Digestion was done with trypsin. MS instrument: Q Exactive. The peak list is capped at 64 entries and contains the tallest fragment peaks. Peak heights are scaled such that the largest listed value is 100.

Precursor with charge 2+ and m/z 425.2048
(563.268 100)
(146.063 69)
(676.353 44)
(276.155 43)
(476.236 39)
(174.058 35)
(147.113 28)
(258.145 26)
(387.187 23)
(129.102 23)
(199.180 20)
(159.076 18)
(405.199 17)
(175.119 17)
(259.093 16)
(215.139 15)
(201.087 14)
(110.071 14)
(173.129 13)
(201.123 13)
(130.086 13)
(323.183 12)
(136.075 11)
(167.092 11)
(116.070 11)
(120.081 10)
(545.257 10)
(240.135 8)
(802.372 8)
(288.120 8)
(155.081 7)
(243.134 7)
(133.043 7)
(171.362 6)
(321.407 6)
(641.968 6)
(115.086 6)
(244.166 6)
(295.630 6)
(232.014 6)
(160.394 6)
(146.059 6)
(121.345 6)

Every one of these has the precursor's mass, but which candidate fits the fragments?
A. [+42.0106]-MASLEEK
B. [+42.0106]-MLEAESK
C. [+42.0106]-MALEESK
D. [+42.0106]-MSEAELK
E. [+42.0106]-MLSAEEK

The answer is [+42.0106]-MLSAEEK, option E.

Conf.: very high
Explained peaks: 147.11: y1, 276.16: y2, 405.20: y3, 476.24: y4, 563.27: y5, 676.35: y6, 174.06: b1, 129.10: y1-H2O, 130.09: y1-NH3, 258.15: y2-H2O, 387.19: y3-H2O, 545.26: y5-H2O, 146.06: a1, 159.08: internal-SA, 173.13: internal-LS-CO, 201.09: internal-AE, 201.12: internal-LS, 259.09: internal-EE, 288.12: internal-SAE